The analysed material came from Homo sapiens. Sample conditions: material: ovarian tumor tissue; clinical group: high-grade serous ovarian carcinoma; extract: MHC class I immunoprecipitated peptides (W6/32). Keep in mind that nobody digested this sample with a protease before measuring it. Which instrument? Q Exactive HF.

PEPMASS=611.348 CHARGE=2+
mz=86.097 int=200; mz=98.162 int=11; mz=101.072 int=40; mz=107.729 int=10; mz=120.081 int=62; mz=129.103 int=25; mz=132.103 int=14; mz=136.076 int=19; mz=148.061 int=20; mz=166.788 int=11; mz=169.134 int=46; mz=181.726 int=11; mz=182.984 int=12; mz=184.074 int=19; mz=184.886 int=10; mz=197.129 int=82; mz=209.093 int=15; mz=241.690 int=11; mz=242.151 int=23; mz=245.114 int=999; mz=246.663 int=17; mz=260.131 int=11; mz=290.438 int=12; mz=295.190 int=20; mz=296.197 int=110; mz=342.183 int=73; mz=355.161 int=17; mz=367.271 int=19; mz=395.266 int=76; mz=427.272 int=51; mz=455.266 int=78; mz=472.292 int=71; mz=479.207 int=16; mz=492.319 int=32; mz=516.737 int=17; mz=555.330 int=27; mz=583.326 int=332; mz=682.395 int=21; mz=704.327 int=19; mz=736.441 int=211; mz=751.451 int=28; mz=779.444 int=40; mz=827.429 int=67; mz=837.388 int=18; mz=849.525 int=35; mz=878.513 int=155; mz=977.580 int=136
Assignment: PVVVPPFLQPE
Reliability: 0.99
Modified residues: none | Chemical formula: C60H92N12O15 | Monoisotopic mass: 1220.6805 Da | Explained intensity: 79% | Bonds covered: 8 of 10 | Species: Bos taurus
Fragment ions: y(1) +E at 148.061, y(2) +P at 245.114, y(7) at 827.429, b(2) +PV at 197.129, b(3) +V at 296.197, b(4) +V at 395.266, b(5) +P at 492.319, b(7) +PF at 736.441, b(8) +L at 849.525, b(9) +Q at 977.580, y(3)-H2O at 355.161, a(2) at 169.134, a(4) at 367.271, int(LQ) at 242.151, int(PPF) at 342.183, int(PPFL) at 455.266, int(PPFLQ) at 583.326, immonium L/I at 86.097, immonium Q at 101.072, immonium F at 120.081